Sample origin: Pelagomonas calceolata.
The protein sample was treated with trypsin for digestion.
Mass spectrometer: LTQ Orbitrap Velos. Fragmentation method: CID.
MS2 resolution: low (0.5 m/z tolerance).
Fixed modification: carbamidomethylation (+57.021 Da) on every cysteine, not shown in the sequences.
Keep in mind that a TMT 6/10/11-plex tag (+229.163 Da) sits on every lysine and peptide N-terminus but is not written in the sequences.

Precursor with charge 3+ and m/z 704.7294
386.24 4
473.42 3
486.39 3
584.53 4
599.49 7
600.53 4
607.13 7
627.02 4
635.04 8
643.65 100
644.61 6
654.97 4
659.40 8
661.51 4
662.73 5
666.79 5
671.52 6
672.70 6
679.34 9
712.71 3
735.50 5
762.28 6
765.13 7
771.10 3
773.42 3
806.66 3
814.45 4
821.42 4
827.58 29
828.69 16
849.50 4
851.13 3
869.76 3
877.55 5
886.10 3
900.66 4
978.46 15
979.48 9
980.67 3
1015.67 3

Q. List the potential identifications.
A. QQLIDNRDQISVLQGR
Reliability: 99%

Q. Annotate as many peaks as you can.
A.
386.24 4 ?
473.42 3 y4
486.39 3 b2
584.53 4 ?
599.49 7 b3
600.53 4 ?
607.13 7 b8++
627.02 4 ?
635.04 8 ?
643.65 100 y11++
644.61 6 ?
654.97 4 ?
659.40 8 y6
661.51 4 ?
662.73 5 ?
666.79 5 ?
671.52 6 ?
672.70 6 ?
679.34 9 ?
712.71 3 b4
735.50 5 ?
762.28 6 ?
765.13 7 ?
771.10 3 b11++
773.42 3 ?
806.66 3 ?
814.45 4 ?
821.42 4 ?
827.58 29 b5
828.69 16 b5 M+1
849.50 4 ?
851.13 3 ?
869.76 3 ?
877.55 5 ?
886.10 3 ?
900.66 4 y8
978.46 15 ?
979.48 9 ?
980.67 3 ?
1015.67 3 y9